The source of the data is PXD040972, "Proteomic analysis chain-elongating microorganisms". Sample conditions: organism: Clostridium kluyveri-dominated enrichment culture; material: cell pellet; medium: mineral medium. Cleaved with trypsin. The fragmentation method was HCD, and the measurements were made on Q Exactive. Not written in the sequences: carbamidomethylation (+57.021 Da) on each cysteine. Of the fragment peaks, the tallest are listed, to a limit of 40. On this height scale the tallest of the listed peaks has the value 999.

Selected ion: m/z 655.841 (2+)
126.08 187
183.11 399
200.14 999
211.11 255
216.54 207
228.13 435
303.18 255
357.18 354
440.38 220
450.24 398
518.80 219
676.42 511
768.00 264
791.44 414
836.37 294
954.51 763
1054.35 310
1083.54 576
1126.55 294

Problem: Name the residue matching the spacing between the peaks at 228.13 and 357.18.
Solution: The spacing of 129.05 matches glutamate (E), whose residue mass is 129.04.

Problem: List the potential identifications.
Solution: NLEYDLIFAGR
Match confidence: 99%

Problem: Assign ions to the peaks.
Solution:
303.18 → y3
450.24 → y4
676.42 → y6
791.44 → y7
954.51 → y8
1083.54 → y9
228.13 → b2
357.18 → b3
211.11 → b2-NH3
200.14 → a2

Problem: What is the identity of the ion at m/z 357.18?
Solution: m/z 357.18 represents b3, namely the first 3 residues (NLE), charge 1+.

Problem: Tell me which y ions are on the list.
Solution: y3, y4, y6, y7, y8 and y9.

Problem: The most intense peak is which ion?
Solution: The annotation at m/z 200.14 is a2, which stands for the first 2 residues (NL), charge 1+, minus CO.

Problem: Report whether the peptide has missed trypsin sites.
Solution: No missed sites.